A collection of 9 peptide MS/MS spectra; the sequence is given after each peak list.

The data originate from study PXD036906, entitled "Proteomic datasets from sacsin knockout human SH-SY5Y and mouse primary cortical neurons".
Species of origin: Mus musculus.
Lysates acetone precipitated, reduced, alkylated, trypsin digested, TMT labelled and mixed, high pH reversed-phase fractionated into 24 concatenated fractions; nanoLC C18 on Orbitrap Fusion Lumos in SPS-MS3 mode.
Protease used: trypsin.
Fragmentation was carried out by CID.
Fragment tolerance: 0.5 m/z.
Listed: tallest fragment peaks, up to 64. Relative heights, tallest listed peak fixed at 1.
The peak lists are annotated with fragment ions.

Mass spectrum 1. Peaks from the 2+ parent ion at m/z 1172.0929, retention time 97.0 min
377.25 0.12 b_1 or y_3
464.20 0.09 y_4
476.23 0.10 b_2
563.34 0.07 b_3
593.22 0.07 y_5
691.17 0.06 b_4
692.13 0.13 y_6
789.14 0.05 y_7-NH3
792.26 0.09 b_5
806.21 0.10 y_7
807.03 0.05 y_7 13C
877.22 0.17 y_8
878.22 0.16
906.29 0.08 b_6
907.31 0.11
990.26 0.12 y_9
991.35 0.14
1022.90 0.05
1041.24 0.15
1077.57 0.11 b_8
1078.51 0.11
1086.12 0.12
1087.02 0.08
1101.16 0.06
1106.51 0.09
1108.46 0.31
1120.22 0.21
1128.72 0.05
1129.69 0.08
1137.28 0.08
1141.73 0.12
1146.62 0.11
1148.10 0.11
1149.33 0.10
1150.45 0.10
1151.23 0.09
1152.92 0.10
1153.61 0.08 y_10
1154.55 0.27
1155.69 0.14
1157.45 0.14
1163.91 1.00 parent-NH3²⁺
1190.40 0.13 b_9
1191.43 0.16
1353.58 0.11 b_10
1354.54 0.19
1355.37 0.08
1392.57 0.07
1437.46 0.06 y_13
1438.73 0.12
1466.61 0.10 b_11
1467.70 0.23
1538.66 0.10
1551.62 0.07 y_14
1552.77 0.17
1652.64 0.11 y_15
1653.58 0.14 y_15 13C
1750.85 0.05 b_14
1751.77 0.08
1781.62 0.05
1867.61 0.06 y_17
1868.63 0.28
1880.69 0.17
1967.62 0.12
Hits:
#1 [TMT6plex]-FVSQTNGNLYIANVESSDR [0.99]

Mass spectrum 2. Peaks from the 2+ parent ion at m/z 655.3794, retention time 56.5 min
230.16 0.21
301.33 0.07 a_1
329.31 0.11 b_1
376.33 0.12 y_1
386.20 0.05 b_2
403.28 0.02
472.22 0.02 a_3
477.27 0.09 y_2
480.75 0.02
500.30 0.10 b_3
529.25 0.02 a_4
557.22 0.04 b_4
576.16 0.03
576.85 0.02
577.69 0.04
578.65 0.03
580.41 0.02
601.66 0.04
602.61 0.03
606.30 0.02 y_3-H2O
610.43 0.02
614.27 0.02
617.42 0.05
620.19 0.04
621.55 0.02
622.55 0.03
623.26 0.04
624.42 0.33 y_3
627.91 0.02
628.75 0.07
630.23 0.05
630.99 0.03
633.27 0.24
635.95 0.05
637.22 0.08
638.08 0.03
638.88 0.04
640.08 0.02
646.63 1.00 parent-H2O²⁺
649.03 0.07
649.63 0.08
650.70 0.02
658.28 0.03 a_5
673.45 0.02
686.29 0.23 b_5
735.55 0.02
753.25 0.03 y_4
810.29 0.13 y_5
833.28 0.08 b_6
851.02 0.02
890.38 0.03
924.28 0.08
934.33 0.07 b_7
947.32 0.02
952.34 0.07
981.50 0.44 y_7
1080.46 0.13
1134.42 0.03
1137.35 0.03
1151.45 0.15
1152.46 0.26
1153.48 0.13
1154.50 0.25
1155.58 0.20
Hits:
#1 [TMT6plex]-VGNGEFTK[TMT6plex] [0.99]

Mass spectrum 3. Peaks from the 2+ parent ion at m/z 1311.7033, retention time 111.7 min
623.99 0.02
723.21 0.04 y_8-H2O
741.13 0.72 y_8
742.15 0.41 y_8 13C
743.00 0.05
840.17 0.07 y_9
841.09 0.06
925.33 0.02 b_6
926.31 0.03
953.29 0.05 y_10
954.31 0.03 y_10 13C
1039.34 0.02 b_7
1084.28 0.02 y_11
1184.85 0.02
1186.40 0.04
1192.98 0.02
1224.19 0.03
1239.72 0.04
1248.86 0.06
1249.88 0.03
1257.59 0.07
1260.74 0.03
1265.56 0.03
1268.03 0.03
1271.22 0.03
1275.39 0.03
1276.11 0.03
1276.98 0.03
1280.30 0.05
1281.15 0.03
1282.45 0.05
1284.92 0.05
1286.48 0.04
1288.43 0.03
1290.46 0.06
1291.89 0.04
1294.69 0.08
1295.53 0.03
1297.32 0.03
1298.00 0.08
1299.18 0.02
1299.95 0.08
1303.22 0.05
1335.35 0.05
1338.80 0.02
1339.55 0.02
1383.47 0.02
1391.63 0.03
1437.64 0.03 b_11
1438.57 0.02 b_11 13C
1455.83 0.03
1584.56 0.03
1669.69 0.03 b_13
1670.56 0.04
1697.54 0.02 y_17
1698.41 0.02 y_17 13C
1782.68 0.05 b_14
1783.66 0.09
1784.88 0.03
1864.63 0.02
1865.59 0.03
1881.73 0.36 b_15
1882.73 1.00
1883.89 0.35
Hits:
#1 [TMT6plex]-LDQILLNGNNITMLVPGGEGPEV [0.90]

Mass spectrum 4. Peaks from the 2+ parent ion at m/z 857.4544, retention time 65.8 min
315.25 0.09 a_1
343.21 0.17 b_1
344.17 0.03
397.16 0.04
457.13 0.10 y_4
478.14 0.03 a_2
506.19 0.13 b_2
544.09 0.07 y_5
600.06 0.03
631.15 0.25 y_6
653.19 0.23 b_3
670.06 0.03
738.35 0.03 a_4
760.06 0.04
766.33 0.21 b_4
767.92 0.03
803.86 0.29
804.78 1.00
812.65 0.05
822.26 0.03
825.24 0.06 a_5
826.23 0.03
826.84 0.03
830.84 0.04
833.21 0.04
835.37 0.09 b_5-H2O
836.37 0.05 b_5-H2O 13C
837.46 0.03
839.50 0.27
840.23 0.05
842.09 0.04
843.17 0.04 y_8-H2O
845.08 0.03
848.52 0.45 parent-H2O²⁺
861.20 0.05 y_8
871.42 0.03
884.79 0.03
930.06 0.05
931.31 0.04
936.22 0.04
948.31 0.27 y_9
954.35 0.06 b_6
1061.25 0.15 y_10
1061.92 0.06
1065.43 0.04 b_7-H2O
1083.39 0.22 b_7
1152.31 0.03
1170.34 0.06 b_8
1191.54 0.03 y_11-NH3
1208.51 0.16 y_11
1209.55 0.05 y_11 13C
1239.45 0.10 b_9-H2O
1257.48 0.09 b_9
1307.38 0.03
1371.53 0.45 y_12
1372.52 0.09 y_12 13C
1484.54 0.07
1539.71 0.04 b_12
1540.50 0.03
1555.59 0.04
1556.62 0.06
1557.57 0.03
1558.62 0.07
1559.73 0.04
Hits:
#1 [TMT6plex]-IYFLSTESSPQGR [0.99]

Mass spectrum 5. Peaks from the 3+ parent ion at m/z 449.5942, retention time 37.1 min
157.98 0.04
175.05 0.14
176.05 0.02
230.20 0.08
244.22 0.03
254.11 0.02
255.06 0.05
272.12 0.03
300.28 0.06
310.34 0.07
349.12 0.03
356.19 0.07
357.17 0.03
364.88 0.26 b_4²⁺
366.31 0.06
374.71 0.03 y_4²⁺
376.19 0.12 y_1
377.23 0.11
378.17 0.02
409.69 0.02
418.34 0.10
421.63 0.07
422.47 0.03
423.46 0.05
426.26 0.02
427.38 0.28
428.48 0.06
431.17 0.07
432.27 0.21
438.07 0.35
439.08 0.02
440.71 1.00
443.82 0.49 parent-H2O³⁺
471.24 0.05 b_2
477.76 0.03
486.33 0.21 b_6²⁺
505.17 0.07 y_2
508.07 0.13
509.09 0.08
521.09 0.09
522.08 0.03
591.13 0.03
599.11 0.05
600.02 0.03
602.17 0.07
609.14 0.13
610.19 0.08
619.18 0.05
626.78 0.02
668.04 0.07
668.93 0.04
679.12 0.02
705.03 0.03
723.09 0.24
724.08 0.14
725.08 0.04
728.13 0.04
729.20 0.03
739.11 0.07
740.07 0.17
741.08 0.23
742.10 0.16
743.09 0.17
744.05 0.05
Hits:
#1 [TMT6plex]-LQQENEK[TMT6plex] [0.90]

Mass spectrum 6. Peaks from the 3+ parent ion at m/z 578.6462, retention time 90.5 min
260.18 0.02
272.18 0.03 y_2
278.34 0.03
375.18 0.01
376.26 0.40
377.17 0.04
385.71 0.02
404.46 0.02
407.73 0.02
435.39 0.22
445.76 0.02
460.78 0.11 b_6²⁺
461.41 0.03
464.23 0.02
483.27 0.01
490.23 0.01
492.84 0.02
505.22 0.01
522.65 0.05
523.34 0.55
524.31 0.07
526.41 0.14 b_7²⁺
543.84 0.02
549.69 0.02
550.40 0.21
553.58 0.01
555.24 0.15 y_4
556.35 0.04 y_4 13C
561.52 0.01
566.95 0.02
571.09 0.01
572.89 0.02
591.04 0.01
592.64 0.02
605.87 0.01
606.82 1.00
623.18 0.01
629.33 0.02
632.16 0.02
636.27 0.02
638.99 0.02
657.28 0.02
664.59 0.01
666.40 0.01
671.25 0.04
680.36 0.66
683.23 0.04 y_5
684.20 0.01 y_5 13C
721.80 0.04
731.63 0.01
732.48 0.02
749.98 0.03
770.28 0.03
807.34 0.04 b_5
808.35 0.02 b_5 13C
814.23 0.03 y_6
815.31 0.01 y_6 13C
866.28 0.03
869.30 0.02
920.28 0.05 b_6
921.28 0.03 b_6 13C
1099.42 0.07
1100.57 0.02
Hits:
#1 [TMT6plex]-SETFLLMQPWPR [0.90]

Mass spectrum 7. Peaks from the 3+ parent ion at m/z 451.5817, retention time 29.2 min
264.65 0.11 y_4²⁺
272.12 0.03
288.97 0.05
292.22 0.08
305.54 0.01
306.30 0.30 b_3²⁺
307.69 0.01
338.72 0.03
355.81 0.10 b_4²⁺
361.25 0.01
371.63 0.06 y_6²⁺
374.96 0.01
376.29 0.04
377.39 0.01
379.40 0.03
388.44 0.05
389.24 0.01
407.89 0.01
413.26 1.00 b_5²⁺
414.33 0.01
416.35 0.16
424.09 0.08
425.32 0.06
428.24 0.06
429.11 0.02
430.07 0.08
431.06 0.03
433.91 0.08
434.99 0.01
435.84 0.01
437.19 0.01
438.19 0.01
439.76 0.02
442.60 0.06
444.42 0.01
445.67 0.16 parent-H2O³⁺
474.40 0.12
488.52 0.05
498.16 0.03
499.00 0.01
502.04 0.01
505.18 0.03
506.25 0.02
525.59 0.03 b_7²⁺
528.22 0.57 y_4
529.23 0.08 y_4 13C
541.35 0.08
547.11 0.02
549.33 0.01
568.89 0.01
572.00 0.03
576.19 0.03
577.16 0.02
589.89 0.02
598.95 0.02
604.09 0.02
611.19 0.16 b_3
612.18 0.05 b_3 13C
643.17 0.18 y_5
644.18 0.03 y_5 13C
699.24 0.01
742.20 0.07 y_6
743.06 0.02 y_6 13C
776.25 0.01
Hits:
#1 [TMT6plex]-MLHVDPQQR [0.99]

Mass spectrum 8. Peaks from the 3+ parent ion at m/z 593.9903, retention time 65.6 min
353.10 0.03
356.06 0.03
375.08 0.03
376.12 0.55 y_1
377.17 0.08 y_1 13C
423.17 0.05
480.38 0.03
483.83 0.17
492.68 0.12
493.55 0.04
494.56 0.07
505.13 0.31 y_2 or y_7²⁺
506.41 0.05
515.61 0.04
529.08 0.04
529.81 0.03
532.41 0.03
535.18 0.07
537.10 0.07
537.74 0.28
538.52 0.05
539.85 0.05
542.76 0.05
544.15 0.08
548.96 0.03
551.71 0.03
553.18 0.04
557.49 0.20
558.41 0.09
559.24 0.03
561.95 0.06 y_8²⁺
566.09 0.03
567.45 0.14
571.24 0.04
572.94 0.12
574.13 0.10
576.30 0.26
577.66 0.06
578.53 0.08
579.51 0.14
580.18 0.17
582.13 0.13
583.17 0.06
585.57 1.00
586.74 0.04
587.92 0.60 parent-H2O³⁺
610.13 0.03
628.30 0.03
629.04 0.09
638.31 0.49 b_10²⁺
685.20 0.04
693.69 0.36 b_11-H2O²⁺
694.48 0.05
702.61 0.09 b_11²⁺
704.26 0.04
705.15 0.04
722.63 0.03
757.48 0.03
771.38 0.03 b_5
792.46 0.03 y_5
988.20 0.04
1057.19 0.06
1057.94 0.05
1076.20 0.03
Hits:
#1 [TMT6plex]-LEADLGC[Carbamidomethyl]SLSEK[TMT6plex] [0.98]

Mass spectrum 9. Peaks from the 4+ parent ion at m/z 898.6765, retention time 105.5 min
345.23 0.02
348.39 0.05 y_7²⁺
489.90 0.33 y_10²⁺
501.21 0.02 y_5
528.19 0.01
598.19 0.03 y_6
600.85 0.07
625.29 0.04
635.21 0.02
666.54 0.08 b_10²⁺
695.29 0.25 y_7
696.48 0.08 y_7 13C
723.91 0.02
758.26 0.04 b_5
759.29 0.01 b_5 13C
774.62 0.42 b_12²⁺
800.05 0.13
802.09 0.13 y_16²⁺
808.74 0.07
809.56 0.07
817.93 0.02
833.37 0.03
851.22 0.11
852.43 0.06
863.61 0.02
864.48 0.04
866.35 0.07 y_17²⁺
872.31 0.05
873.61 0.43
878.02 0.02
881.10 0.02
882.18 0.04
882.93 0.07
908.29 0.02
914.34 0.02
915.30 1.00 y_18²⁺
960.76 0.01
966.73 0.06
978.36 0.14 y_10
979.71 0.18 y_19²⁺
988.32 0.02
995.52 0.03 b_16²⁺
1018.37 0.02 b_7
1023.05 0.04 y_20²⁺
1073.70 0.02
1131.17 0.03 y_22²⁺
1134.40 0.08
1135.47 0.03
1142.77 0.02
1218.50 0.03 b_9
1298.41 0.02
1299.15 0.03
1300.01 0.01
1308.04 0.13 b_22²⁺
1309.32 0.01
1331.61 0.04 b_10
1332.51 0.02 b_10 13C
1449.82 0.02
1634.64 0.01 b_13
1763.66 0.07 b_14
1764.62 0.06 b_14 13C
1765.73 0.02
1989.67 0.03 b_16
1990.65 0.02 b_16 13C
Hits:
#1 [TMT6plex]-DPDSNPYSLLDTSEPEPPVDSEPGEPPPASAR [0.99]